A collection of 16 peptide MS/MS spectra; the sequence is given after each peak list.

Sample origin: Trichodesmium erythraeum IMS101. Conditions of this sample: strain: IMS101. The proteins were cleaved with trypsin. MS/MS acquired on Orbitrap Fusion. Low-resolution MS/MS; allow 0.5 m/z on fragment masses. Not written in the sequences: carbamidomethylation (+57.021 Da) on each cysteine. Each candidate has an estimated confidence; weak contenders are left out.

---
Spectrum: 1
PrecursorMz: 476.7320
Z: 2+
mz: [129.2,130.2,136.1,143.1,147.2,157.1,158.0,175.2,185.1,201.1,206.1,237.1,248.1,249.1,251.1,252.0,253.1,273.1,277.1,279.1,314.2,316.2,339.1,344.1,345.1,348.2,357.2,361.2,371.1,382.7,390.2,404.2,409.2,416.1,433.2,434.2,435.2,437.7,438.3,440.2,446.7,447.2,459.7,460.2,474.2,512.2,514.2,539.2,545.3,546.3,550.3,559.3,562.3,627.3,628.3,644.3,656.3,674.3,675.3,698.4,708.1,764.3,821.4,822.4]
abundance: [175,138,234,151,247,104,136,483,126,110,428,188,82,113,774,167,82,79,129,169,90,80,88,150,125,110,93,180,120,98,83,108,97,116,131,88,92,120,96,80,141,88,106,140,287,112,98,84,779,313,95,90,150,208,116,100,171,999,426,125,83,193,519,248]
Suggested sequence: MFEALADR
Match confidence: 0.99
Identified fragments:
157.1 → y1-H2O
158.0 → y1-NH3
175.2 → y1
251.1 → a2
279.1 → b2
344.1 → y3-NH3
361.2 → y3
390.2 → b3-H2O
474.2 → y4
545.3 → y5
546.3 → y5 iso1
656.3 → y6-H2O
674.3 → y6
675.3 → y6 iso1
821.4 → y7
822.4 → y7 iso1

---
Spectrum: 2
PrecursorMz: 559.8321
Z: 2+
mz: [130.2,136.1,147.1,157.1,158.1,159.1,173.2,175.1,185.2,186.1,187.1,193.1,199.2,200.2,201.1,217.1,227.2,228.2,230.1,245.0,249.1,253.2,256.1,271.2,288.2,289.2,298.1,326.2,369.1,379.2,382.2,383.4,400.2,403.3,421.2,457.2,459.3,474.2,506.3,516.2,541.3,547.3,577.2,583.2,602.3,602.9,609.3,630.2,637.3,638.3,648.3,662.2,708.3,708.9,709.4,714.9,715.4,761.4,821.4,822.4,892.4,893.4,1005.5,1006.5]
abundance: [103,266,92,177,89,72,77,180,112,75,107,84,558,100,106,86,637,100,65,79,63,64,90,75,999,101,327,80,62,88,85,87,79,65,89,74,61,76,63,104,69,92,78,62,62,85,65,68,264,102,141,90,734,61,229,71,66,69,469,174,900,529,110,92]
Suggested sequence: ILAIAYADIR
Match confidence: 0.99
Identified fragments:
136.1 → imm. Y
157.1 → y1-H2O
175.1 → y1
199.2 → a2
227.2 → b2
271.2 → y2-NH3
288.2 → y2
298.1 → b3
403.3 → y3
457.2 → y4-NH3
474.2 → y4
637.3 → y5
638.3 → y5 iso1
708.3 → y6
821.4 → y7
822.4 → y7 iso1
892.4 → y8
893.4 → y8 iso1
1005.5 → y9

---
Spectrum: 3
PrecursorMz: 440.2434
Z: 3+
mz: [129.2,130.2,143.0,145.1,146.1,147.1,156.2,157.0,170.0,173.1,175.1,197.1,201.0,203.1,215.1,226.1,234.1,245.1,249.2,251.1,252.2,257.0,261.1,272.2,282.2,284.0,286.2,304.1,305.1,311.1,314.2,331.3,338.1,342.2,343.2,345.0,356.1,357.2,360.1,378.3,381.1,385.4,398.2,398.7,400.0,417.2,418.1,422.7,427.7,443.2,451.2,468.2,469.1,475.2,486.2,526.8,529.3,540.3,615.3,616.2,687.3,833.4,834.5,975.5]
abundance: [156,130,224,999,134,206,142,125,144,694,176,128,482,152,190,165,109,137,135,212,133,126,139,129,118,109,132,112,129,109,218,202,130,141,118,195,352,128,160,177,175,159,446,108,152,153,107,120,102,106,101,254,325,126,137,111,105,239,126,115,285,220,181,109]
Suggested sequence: TAAELFAFHLAK
Match confidence: 0.99
Identified fragments:
145.1 → a2
147.1 → y1
173.1 → b2
201.0 → y2-NH3
226.1 → b3-H2O
314.2 → y3-NH3
331.3 → y3
417.2 → y7++ or b8-H2O++
451.2 → y4-NH3
468.2 → y4
486.2 → b5
615.3 → y5
833.4 → y7 or b8-H2O

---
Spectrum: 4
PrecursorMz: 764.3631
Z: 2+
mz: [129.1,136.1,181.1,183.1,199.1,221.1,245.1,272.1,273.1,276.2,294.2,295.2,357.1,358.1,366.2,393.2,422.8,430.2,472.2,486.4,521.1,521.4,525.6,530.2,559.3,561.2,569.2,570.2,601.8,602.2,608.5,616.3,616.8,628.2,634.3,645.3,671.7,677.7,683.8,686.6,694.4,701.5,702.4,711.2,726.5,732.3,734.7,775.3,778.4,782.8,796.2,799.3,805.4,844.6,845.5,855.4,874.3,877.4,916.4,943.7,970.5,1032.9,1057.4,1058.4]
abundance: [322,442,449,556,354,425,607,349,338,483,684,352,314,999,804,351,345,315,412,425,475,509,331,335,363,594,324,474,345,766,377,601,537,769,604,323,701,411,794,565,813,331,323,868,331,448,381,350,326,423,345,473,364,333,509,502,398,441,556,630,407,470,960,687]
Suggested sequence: M[Oxidation]PLLSDSSCQVFK
Match confidence: 0.90
Identified fragments:
129.1 → y1-H2O
245.1 → b2
276.2 → y2-H2O
294.2 → y2
358.1 → b3
393.2 → y3
521.4 → y4
855.4 → y7
970.5 → y8
1057.4 → y9
1058.4 → y9 iso1

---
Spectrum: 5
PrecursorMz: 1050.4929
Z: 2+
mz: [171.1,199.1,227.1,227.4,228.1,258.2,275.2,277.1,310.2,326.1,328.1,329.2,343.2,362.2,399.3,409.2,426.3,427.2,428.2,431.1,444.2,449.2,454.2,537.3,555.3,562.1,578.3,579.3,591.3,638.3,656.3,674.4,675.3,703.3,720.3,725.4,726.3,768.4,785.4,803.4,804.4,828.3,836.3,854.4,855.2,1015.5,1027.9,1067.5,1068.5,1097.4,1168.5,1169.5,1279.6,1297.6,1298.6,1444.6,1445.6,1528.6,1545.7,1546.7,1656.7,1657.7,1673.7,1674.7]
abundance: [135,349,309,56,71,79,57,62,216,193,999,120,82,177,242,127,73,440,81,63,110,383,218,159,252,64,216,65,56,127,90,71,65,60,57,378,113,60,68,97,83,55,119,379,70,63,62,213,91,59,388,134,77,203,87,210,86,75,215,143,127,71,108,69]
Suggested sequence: TPEVQTFETNVEFESSQK
Match confidence: 0.99
Identified fragments:
171.1 → a2
199.1 → b2
258.2 → y2-NH3
275.2 → y2
310.2 → b3-H2O
328.1 → b3
362.2 → y3
399.3 → a4
409.2 → b4-H2O
427.2 → b4
428.2 → b4 iso1
431.1 → y4-H2O
449.2 → y4
537.3 → b5-H2O
555.3 → b5
578.3 → y5
579.3 → y5 iso1
638.3 → b6-H2O
656.3 → b6
725.4 → y6
726.3 → y6 iso1
785.4 → b7-H2O
803.4 → b7
828.3 → y14-H2O++
836.3 → y7-H2O
854.4 → y7
855.2 → y7 iso1
1015.5 → b9-H2O
1067.5 → y9
1068.5 → y9 iso1
1168.5 → y10
1169.5 → y10 iso1
1279.6 → y11-H2O
1297.6 → y11
1298.6 → y11 iso1
1444.6 → y12
1445.6 → y12 iso1
1528.6 → y13-NH3
1545.7 → y13
1546.7 → y13 iso1
1656.7 → y14-NH3
1657.7 → y14-NH3 iso1
1673.7 → y14
1674.7 → y14 iso1

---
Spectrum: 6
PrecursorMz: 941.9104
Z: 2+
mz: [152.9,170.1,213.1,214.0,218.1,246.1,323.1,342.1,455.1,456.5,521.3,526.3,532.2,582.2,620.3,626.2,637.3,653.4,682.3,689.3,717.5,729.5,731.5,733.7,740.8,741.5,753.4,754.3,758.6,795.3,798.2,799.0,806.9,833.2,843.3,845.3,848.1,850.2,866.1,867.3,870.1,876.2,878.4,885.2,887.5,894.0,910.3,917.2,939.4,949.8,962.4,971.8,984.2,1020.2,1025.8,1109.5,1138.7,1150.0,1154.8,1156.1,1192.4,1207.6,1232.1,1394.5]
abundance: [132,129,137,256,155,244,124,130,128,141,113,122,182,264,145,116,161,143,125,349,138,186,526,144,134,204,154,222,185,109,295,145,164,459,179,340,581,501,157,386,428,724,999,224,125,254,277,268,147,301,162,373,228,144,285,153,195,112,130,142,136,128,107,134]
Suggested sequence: NMGTSPDELANQDYEAK
Match confidence: 0.90
Identified fragments:
218.1 → y2 or a2
246.1 → b2
526.3 → y9++
731.5 → y13-H2O++
753.4 → y6
867.3 → y7
885.2 → y16++

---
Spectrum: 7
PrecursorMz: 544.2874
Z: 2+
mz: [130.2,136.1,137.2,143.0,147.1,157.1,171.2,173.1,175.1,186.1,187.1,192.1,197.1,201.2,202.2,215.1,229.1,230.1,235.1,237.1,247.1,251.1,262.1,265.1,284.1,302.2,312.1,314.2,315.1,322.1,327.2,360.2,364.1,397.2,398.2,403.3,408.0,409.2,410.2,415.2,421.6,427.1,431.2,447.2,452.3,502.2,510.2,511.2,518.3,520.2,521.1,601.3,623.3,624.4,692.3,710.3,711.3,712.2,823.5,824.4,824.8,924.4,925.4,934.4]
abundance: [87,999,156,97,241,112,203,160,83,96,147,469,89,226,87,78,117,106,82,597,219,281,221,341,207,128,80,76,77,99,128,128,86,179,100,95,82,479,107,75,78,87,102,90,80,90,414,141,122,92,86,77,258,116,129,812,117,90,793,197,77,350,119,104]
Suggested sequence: YTLSLTFDK
Match confidence: 0.99
Identified fragments:
147.1 → y1
237.1 → a2
247.1 → b2-H2O
262.1 → y2
265.1 → b2
312.1 → y5++
360.2 → b3-H2O
409.2 → y3
410.2 → y3 iso1
447.2 → b4-H2O
510.2 → y4
511.2 → y4 iso1
623.3 → y5
624.4 → y5 iso1
692.3 → y6-H2O
710.3 → y6
711.3 → y6 iso1
823.5 → y7
824.4 → y7 iso1
924.4 → y8
925.4 → y8 iso1

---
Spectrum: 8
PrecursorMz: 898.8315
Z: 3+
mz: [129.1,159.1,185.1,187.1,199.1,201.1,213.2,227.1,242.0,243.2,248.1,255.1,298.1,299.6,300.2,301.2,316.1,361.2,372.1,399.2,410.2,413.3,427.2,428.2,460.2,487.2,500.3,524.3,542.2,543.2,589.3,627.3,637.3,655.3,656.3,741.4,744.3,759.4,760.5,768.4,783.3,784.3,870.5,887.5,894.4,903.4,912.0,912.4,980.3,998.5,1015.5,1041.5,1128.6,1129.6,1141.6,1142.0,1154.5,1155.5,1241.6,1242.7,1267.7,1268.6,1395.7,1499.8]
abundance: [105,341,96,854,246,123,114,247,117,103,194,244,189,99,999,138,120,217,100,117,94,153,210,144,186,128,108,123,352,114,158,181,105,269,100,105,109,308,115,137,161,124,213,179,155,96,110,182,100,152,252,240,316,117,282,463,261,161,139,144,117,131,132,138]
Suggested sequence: SVLLPEAEDLKEEILQQGLEVITK
Match confidence: 0.99
Identified fragments:
129.1 → y1-H2O
159.1 → a2
187.1 → b2
248.1 → y2
300.2 → b3
361.2 → y3
413.3 → b4
460.2 → y4
589.3 → y5
741.4 → y7-H2O or y13-H2O++
759.4 → y7
760.5 → y7 iso1
887.5 → y8
998.5 → y9-NH3
1015.5 → y9
1128.6 → y10
1129.6 → y10 iso1
1142.0 → y20++
1241.6 → y11
1499.8 → y13

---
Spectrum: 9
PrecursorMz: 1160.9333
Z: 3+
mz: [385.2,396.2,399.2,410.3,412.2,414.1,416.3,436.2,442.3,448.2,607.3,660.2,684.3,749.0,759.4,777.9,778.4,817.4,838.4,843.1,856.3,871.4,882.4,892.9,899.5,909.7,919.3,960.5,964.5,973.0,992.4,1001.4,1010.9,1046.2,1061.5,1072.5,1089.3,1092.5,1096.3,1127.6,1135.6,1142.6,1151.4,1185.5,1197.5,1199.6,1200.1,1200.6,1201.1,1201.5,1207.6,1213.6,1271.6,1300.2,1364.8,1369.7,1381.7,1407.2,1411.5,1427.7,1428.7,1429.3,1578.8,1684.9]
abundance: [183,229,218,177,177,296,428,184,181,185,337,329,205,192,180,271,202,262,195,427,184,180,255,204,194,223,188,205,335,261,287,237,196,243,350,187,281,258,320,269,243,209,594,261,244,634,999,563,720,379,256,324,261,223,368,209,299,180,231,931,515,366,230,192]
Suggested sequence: LVGGSVNQSQLPASSQGSVEKPVVDDELEDLRK
Match confidence: 0.90
Identified fragments:
396.2 → b5-H2O
399.2 → y3-NH3
414.1 → b5
416.3 → y3
660.2 → y5
778.4 → y13++
843.1 → y14++
909.7 → y25+++
964.5 → y17++
1072.5 → y19++
1151.4 → y21++
1200.1 → y22++
1411.5 → b28++
1427.7 → y12
1428.7 → y12 iso1
1684.9 → y14

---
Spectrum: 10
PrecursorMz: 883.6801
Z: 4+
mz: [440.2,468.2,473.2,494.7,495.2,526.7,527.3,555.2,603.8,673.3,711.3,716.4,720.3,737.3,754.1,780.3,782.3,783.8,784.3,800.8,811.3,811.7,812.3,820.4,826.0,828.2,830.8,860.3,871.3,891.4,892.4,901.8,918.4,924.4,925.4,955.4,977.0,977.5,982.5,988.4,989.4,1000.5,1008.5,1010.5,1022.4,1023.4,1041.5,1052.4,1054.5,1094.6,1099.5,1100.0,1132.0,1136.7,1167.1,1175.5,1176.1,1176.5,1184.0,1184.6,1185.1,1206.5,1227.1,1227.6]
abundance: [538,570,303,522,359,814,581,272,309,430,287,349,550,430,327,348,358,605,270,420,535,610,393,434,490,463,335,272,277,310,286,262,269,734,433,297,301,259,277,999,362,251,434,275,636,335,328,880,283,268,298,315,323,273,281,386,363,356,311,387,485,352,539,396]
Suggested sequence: GCLHPDMPNLAFVGFVRPTIGSIPAM[Oxidation]AEM[Oxidation]QSR
Match confidence: 0.90
Identified fragments:
468.2 → b4
603.8 → b11++
737.3 → y6
811.3 → b7
955.4 → y8
1022.4 → b9
1023.4 → b9 iso1
1052.4 → y9
1184.6 → b22++
1206.5 → b11

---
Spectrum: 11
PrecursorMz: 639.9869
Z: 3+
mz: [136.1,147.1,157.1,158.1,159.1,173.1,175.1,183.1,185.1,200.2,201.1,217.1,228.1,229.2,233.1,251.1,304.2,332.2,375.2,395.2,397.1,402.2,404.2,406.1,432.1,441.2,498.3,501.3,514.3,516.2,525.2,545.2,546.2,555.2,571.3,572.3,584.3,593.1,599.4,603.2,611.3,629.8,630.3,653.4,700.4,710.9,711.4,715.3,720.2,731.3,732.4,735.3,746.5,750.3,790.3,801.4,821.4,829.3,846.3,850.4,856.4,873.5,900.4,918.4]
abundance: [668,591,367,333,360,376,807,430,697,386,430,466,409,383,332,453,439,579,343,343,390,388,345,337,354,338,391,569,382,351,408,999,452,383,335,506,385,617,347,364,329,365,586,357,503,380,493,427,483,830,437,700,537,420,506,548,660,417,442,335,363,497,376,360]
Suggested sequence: ALSPFKNDQADWLQER
Match confidence: 0.99
Identified fragments:
157.1 → y1-H2O or a2
159.1 → imm. W
175.1 → y1
185.1 → b2
304.2 → y2
432.1 → y3
501.3 → b9++
516.2 → b5
545.2 → y4
546.2 → y4 iso1
731.3 → y5
732.4 → y5 iso1
846.3 → y6
873.5 → b8

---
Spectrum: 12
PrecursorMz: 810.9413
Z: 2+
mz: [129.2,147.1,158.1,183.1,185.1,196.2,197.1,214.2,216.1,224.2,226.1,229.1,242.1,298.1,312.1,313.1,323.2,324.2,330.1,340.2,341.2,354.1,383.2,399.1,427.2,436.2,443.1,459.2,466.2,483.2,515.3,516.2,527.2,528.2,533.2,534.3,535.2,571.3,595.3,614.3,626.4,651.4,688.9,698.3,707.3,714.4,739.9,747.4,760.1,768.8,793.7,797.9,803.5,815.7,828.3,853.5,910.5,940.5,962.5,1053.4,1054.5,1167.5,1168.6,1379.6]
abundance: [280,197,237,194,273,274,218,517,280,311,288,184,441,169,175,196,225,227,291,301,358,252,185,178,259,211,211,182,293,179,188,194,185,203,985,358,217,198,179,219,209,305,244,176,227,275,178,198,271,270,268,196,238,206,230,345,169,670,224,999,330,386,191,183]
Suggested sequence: QIVLNPQNTFYGVK
Match confidence: 0.99
Identified fragments:
147.1 → y1
214.2 → a2
224.2 → b2-H2O
229.1 → y2-NH3
242.1 → b2
313.1 → a3
323.2 → b3-H2O
324.2 → b3-NH3
341.2 → b3
436.2 → b4-H2O
466.2 → y4
527.2 → y9++
595.3 → y5-H2O
714.4 → y6
828.3 → y7
1053.4 → y9
1054.5 → y9 iso1
1167.5 → y10
1168.6 → y10 iso1
1379.6 → y12

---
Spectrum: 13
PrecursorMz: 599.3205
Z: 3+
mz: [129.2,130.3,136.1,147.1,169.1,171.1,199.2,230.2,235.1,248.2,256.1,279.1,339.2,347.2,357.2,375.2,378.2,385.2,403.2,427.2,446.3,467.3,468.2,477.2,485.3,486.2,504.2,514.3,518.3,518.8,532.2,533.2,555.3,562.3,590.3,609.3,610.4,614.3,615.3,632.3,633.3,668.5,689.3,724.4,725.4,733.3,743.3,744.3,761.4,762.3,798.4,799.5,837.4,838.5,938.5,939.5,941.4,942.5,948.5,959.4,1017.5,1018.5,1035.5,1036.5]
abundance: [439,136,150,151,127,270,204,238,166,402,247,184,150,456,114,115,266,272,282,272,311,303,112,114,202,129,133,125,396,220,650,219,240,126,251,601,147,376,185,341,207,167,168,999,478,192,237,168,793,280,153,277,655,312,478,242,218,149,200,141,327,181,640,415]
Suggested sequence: KTPASFEPTIDYVVTK
Match confidence: 0.99
Identified fragments:
129.2 → y1-H2O
136.1 → imm. Y
147.1 → y1
230.2 → b2
248.2 → y2
347.2 → y3
446.3 → y4
467.3 → b5-H2O
485.3 → b5
518.3 → y9++
609.3 → y5
610.4 → y5 iso1
614.3 → b6-H2O
632.3 → b6
724.4 → y6
743.3 → b7-H2O
761.4 → b7
762.3 → b7 iso1
837.4 → y7
838.5 → y7 iso1
938.5 → y8
939.5 → y8 iso1
941.4 → b9-H2O
942.5 → b9-H2O iso1
959.4 → b9
1035.5 → y9
1036.5 → y9 iso1

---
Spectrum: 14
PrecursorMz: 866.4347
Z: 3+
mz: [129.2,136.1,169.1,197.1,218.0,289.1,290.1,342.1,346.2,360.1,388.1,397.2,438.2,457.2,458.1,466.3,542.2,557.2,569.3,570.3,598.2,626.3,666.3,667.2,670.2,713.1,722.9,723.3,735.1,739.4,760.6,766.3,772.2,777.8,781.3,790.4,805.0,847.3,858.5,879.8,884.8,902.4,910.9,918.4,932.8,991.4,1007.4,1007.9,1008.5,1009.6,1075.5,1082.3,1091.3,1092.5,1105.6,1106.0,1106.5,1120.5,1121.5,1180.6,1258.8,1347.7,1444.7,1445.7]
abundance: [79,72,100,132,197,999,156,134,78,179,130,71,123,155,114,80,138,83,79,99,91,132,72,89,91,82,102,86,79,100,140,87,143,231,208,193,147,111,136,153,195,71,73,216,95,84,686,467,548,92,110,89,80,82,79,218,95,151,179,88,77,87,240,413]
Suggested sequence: CGAVPVPDEDLPVKLPESVEFSGR
Match confidence: 0.90
Identified fragments:
218.0 → b2
289.1 → b3
360.1 → a4
388.1 → b4
457.2 → a5
466.3 → y4
626.3 → b12++
722.9 → y13++
739.4 → b14++
781.3 → y7
1007.4 → y9
1007.9 → y18++
1106.0 → y20++
1120.5 → y10
1347.7 → y12
1444.7 → y13

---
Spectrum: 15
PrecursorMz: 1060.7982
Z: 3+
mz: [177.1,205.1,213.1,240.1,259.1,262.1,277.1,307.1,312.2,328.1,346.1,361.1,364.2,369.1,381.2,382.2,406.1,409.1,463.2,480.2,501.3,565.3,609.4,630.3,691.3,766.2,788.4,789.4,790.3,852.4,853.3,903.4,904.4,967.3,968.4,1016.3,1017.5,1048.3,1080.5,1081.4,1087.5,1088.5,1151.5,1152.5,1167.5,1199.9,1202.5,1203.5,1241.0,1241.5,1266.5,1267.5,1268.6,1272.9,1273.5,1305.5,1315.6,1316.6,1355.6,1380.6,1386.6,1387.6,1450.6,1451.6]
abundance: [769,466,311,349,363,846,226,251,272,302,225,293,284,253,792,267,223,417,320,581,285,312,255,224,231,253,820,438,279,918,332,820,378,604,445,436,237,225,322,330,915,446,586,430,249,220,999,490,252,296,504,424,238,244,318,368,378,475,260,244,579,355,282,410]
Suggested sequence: GFGFVEM[Oxidation]SSEEEEQKAIDALDSAEWM[Oxidation]GR
Match confidence: 0.90
Identified fragments:
177.1 → a2
205.1 → b2
262.1 → b3
361.1 → y3-H2O
409.1 → b4
565.3 → y4
852.4 → y7
853.3 → y7 iso1
967.3 → y8
968.4 → y8 iso1
1080.5 → y9
1087.5 → b10
1088.5 → b10 iso1
1151.5 → y10
1152.5 → y10 iso1
1199.9 → b22-H2O++ or b22-NH3++
1266.5 → y11
1267.5 → y11 iso1
1272.9 → y22++
1386.6 → y24++
1450.6 → y13

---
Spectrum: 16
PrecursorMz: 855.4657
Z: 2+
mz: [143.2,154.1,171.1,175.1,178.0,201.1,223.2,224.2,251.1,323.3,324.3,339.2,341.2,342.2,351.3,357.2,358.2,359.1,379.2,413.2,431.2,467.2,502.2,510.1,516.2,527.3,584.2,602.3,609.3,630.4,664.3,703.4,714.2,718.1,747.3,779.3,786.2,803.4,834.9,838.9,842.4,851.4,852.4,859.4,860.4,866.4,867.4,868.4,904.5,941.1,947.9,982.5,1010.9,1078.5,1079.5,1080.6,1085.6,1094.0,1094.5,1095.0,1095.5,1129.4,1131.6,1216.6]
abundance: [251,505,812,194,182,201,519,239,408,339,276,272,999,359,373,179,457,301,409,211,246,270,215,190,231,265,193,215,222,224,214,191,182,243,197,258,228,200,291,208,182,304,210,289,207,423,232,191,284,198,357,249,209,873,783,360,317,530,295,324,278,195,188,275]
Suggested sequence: HISEITGLPFVSAPNK
Match confidence: 0.90
Identified fragments:
223.2 → a2
251.1 → b2
358.2 → y3
467.2 → b4
516.2 → y5
842.4 → y8-NH3
851.4 → b8
852.4 → b8 iso1
859.4 → y8